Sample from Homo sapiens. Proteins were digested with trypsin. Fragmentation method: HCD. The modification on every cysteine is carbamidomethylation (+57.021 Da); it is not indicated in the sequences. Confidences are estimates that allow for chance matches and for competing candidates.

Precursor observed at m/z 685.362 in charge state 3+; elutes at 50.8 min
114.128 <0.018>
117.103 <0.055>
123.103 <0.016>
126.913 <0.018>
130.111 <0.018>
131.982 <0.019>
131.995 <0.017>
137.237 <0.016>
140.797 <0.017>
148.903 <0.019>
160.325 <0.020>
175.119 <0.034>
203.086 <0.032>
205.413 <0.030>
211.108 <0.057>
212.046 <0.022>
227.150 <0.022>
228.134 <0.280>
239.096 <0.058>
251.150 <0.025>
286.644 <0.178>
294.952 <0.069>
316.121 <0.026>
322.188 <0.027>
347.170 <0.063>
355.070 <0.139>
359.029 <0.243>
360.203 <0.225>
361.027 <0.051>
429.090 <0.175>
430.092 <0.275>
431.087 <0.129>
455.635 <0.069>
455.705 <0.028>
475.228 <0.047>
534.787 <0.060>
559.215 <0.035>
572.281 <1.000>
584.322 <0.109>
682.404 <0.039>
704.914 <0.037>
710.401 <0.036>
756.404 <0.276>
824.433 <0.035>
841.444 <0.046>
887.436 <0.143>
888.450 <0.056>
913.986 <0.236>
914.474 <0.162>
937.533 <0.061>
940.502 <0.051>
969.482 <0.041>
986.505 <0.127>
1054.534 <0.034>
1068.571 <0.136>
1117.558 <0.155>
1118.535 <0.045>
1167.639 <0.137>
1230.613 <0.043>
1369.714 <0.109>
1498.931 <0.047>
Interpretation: VQFQALHLMVMALPDANR, probability 99%
PTMs: none | Elemental formula: C91H148N26O24S2 | Cleavages seen: 11 of 17 | Protein match: Rho GTPase-activating protein 28 (ARHGAP28, Q9P2N2) | Protein positions: 491-508 | Order not shown by the fragments: V1-Q2, F3-H7, A16-N17
Explained peaks: 175.119 y1 | 203.086 int MA | 211.108 b2-NH3 | 228.134 b2 | 251.150 int LH | 286.644 y5^2 | 322.188 int ALH | 347.170 int FQA | 360.203 y3 | 475.228 y4 | 534.787 b9^2 | 572.281 y5 | 584.322 b10^2 | 756.404 y7 | 824.433 b7 | 887.436 y8 | 913.986 y16^2 | 937.533 b8 | 969.482 y9-NH3 | 986.505 y9 | 1068.571 b9 | 1117.558 y10 | 1167.639 b10 | 1369.714 b12